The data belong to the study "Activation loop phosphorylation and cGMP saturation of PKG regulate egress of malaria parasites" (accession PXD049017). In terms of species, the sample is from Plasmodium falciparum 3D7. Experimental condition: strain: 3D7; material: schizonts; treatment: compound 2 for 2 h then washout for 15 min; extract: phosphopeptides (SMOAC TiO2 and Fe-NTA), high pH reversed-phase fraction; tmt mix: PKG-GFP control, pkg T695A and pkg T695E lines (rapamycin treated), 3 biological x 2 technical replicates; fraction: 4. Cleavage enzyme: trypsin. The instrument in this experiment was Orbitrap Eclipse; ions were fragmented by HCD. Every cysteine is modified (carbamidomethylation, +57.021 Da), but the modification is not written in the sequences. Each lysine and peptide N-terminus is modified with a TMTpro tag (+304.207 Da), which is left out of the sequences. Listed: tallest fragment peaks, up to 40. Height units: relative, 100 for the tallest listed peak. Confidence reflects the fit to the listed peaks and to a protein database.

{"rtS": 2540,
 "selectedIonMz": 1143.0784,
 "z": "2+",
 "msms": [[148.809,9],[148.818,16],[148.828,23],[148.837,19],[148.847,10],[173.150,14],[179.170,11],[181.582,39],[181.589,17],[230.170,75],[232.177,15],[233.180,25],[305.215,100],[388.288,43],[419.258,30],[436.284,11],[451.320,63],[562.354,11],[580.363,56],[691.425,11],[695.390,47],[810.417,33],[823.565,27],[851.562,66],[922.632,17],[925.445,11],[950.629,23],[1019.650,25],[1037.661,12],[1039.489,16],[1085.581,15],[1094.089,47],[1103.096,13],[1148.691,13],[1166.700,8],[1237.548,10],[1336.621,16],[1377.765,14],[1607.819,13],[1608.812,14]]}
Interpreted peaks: 451.320 -> y1 | 580.363 -> y2 | 695.390 -> y3 | 810.417 -> y4 | 925.445 -> y5 | 1039.489 -> y6 | 419.258 -> b1 | 851.562 -> b2 | 950.629 -> b3 | 562.354 -> y2-H2O | 1237.548 -> y8-H3PO4 | 1336.621 -> y9-H3PO4 | 1019.650 -> b4-H3PO4 | 1148.691 -> b5-H3PO4 | 1377.765 -> b7-H3PO4 | 1607.819 -> b9-H3PO4 | 823.565 -> a2 | 922.632 -> a3 | 1094.089 -> precursor-H3PO4++ | 305.215 -> cleaved tag | 1608.812 -> b9-H3PO4 13C
Likeliest peptide: NKVS[Phospho]ENDDDEK
How sure: 99%
PTMs: phosphorylation on S4; Calculated mass: 2284.1406 Da; Precursor mass error: +0.7 ppm; Share of listed intensity explained: 63%; Protein: Translocon component PTEX150 (PF3D7_1436300, Q8ILA1); Precursor neutral mass: 2284.142 Da